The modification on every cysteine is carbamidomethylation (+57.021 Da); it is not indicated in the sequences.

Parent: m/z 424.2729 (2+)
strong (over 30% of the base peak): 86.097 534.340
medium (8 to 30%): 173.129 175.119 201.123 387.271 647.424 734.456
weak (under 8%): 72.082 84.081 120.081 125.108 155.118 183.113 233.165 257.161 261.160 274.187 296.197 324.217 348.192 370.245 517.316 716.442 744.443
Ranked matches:
1) LSIFLVR, probability 99%
Mods: none; Intensity explained: 98%; Backbone bonds with an ion: 6 of 6; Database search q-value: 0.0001; From protein: DUF302 domain-containing protein (F7D13_08140, A0ABX6ELC6); Residues: 64-70; Order not shown by the fragments: none
Peaks accounted for: 72.082 (imm V), 86.097 (imm L/I), 120.081 (imm F), 173.129 (a_2+), 175.119 (y_1+), 183.113 (b_2-H2O+), 201.123 (b_2+), 233.165 (int. IF-CO), 257.161 (y_2-NH3+), 261.160 (int. IF), 274.187 (y_2+), 296.197 (b_3-H2O+), 324.217 (y_5++), 348.192 (int. SIF), 370.245 (y_3-NH3+), 387.271 (y_3+), 517.316 (y_4-NH3+), 534.340 (y_4+), 647.424 (y_5+), 716.442 (y_6-H2O+), 734.456 (y_6+)

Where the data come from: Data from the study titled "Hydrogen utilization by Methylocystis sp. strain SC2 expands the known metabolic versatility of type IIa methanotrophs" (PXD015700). The biological source of the sample is Methylocystis hydrogenophila. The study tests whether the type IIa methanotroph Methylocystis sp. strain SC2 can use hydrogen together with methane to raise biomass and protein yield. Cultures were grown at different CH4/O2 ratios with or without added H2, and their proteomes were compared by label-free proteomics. Conditions of this sample: strain: SC2; material: cells. For digestion, trypsin was used. Analysis was carried out on Q Exactive.